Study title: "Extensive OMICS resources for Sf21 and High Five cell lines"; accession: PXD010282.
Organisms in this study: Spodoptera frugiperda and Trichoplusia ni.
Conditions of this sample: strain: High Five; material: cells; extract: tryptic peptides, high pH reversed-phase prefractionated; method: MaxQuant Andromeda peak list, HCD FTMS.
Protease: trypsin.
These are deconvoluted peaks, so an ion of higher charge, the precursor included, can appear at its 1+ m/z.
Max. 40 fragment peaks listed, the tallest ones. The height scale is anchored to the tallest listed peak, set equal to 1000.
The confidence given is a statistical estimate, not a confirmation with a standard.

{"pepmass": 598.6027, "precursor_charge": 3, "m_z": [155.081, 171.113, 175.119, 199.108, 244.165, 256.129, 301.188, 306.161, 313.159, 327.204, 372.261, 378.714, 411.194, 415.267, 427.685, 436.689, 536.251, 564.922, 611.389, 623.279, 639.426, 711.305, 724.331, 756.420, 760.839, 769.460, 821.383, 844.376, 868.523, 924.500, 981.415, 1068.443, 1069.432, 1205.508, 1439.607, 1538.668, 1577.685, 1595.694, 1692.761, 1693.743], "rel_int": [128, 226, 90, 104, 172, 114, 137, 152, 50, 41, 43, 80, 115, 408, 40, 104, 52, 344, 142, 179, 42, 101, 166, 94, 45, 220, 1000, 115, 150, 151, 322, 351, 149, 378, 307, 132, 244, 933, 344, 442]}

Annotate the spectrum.
175.12 is y(1) +R, 306.16 is y(2) +M, 536.25 is y(4) +TE, 623.28 is y(5) +S, 724.33 is y(6) +T, 821.38 is y(7) +P, 411.19 is y(7)++, 981.42 is y(8) +C(+57.02), 1068.44 is y(9) +S, 1205.51 is y(10) +H, 1439.61 is y(12) +SF, 1538.67 is y(13) +V, 1595.69 is y(14) +G, 1692.76 is y(15) +P, 564.92 is y(15)+++, 199.11 is b(2) +TP, 256.13 is b(3) +G, 711.31 is y(12)-H2O++, 760.84 is y(13)-H2O++, 1577.69 is y(14)-H2O, 171.11 is a(2), 155.08 is int(PG)

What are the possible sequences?
- TPGVSFHSC(+57.02)PTSTEMR, probability 0.99